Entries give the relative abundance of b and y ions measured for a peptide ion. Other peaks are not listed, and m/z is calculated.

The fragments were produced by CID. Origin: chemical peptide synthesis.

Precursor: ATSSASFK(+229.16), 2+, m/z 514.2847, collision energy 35
173.0921 3 b2
260.1241 2 b3
341.2103 2 y4(2+)
347.1561 2 b4
376.2757 47 y1
384.7263 4 y5(2+)
418.1932 15 b5
428.2423 24 y6(2+)
478.7661 7 y7(2+)
505.2253 100 b6
523.3442 30 y2
610.3762 60 y3
652.2937 9 b7
681.4133 10 y4
768.4453 5 y5
855.4774 8 y6

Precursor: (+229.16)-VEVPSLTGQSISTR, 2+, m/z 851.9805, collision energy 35
329.2386 11 b1
458.2812 56 b2
557.3496 37 b3
563.3148 2 y5
654.4024 2 b4
741.4344 5 b5
748.3948 5 y7
854.5185 2 b6
955.5662 4 b7
962.5266 2 y9
1012.5876 2 b8
1049.5586 5 y10
1140.6462 3 b9
1146.6113 100 y11
1227.6782 3 b10
1245.6797 21 y12
1340.7623 3 b11
1374.7223 17 y13
1427.7943 1 b12
1528.8420 2 b13

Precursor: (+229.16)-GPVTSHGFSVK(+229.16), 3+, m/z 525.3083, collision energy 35
287.1917 2 b1
376.2757 49 y1
404.7294 2 b6(2+)
433.2401 100 b7(2+)
452.2661 25 y6(2+)
475.3441 35 y2
483.3128 9 b3
506.7743 56 b8(2+)
546.3060 2 y8(2+)
550.2903 22 b9(2+)
562.3762 78 y3
584.3605 18 b4
595.8402 1 y9(2+)
599.8245 5 b10(2+)
644.3666 3 y10(2+)
671.3926 56 b5
709.4446 54 y4
766.4661 84 y5
808.4515 5 b6
903.5250 1 y6

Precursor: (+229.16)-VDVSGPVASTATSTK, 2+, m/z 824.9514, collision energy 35
248.1605 9 y2
329.2386 18 b1
335.1925 14 y3
383.7007 5 y8(2+)
433.2349 25 y9(2+)
436.2402 16 y4
444.2656 84 b2
507.2773 14 y5
510.2720 5 y11(2+)
543.3340 32 b3
553.7880 18 y12(2+)
603.3223 18 y13(2+)
608.3250 23 y6
630.3660 41 b4
660.8357 9 y14(2+)
687.3875 59 b5
695.3570 18 y7
766.3941 48 y8
784.4402 100 b6
865.4625 9 y9
883.5087 43 b7
954.5458 73 b8
962.5153 16 y10
1019.5367 39 y11
1041.5778 30 b9
1106.5688 41 y12
1142.6255 18 b10
1205.6372 55 y13
1213.6626 18 b11
1314.7102 14 b12
1320.6642 36 y14
1401.7423 16 b13
1502.7899 7 b14

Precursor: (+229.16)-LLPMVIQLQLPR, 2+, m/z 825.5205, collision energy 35
272.1717 1 y2
343.2543 31 b1
385.2558 1 y3
456.3383 38 b2
513.3143 2 y4
626.3984 3 y5
654.3970 1 y11(2+)
684.4316 6 b4
754.4570 5 y6
783.5000 11 b5
867.5411 9 y7
896.5840 5 b6
966.6095 5 y8
1024.6427 4 b7
1097.6499 4 y9
1137.7267 3 b8
1194.7028 100 y10
1265.7853 4 b9
1307.7867 22 y11
1378.8694 4 b10

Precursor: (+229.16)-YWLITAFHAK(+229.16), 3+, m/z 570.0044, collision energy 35
292.6895 29 y3(2+)
366.2237 11 y4(2+)
376.2757 45 y1
393.2336 5 b1
401.7423 7 y5(2+)
447.3128 100 y2
452.2661 7 y6(2+)
508.8082 5 y7(2+)
579.3129 4 b2
584.3718 43 y3
631.3502 39 b8(2+)
658.3898 9 y9(2+)
666.8687 25 b9(2+)
692.3969 21 b3
731.4402 15 y4
802.4773 6 y5
805.4810 15 b4
903.5250 4 y6
906.5287 9 b5
977.5658 20 b6
1124.6342 26 b7

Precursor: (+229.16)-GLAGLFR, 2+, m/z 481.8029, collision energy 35
175.1190 28 y1
287.1917 8 b1
322.1874 3 y2
400.2757 13 b2
435.2714 1 y3
471.3128 12 b3
492.2929 6 y4
528.3343 32 b4
563.3300 15 y5
641.4184 100 b5
676.4141 6 y6
788.4868 51 b6